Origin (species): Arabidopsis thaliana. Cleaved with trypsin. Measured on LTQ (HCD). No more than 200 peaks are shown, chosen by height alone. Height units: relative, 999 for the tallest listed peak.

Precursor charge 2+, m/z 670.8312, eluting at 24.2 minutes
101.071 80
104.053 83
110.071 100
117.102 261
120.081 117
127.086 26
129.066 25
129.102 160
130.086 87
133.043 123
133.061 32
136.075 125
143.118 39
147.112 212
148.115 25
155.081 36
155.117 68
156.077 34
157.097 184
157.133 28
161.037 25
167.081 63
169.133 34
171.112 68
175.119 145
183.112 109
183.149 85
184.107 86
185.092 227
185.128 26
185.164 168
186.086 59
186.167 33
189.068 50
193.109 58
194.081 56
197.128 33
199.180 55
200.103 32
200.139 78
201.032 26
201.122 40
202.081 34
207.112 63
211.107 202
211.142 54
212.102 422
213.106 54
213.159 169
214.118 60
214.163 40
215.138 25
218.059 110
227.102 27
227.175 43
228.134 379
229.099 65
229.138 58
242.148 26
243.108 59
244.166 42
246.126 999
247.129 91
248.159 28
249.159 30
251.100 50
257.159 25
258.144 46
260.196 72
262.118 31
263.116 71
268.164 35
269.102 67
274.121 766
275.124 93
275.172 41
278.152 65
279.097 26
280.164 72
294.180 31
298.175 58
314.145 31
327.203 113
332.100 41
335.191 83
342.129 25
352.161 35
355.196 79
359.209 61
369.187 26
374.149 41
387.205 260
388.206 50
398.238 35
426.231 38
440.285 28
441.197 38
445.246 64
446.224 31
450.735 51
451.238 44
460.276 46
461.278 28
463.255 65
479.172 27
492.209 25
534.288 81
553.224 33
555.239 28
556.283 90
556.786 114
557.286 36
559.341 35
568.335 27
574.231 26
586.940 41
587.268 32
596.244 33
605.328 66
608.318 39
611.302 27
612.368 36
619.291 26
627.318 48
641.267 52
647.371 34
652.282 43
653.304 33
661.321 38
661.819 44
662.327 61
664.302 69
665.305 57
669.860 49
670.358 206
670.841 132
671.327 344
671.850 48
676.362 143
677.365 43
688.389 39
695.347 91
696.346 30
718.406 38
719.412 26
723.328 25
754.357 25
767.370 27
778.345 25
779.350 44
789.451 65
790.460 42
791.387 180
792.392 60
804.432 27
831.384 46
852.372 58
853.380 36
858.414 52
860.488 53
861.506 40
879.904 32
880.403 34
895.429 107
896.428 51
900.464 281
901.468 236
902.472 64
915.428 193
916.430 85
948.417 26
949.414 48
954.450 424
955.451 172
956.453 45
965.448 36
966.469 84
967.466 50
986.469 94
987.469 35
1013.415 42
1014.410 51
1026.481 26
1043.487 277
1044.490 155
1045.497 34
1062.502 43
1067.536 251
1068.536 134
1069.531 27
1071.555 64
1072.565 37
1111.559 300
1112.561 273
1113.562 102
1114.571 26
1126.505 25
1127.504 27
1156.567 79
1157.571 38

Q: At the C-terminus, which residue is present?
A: Lysine (K).

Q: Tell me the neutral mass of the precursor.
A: Neutral mass = 2 × (m/z − 1.00728) = 1339.648 Da.

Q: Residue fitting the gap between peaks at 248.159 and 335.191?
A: Spacing 87.032 -> serine (S), residue mass 87.032.

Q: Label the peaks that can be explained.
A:
147.11	y1 +K
248.16	y2 +T
335.19	y3 +S
463.26	y4 +Q
534.29	y5 +A
605.33	y6 +A
676.36	y7 +A
791.39	y8 +D
954.45	y9 +Y
1067.54	y10 +I
274.12	b2 +C(+57.02)L
387.21	b3 +I
129.10	y1-H2O
130.09	y1-NH3
446.22	y4-NH3
133.04	a1
246.13	a2
359.21	a3
661.82	precursor-H2O++
214.12	int(AAA)
101.07	Q immonium
136.08	Y immonium
148.12	y1 iso1
247.13	a2 iso1
275.12	b2 iso1
388.21	b3 iso1
662.33	precursor-H2O++ iso1
677.37	y7 iso1
792.39	y8 iso1
955.45	y9 iso1
956.45	y9 iso2
1068.54	y10 iso1
1069.53	y10 iso2

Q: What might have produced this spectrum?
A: C(+57.02)LIYDAAAQSTK, firm